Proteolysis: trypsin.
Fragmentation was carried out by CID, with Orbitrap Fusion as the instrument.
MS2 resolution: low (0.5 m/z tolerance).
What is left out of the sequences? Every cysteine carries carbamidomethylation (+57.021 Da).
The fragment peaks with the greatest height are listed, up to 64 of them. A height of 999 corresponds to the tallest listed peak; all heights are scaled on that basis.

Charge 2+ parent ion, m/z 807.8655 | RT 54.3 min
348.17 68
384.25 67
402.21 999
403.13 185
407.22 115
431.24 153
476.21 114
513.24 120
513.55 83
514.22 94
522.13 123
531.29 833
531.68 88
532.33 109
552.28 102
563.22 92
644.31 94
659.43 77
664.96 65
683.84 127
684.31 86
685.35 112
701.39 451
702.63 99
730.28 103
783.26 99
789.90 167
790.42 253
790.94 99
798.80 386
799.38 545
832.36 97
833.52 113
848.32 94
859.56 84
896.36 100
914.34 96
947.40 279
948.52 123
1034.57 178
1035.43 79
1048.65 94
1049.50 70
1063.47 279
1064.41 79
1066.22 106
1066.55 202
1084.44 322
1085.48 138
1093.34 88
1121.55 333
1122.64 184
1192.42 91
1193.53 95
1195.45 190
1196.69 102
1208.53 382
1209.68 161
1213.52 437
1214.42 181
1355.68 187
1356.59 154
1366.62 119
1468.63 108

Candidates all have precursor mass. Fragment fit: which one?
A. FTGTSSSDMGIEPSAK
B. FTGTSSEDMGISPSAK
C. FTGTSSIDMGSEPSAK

Best fit: A
The counts of b and y ions that match are 17 for A, 11 for B and 11 for C.

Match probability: 99%
Annotation:
m/z 402.21: y4
m/z 531.29: y5
m/z 701.39: y7
m/z 1213.52: b12
m/z 798.80: p-H2O^2
m/z 1208.53: y12
m/z 1121.55: y11
m/z 1084.44: b11
m/z 947.40: y9
m/z 1066.55: b11-H2O
m/z 1195.45: b12-H2O
m/z 403.13: y4 iso1
m/z 1122.64: y11 iso1
m/z 1214.42: b12 iso1
m/z 1034.57: y10
m/z 1209.68: y12 iso1
m/z 1085.48: b11 iso1
m/z 683.84: y14^2
m/z 948.52: y9 iso1
m/z 513.24: y5-H2O
m/z 1366.62: y14
m/z 407.22: b4
m/z 476.21: b5-H2O
m/z 1468.63: b15
m/z 896.36: b9-H2O
m/z 783.26: b8
m/z 832.36: y8
m/z 914.34: b9
m/z 644.31: y6
m/z 563.22: b6-H2O
m/z 1035.43: y10 iso1
m/z 384.25: y4-H2O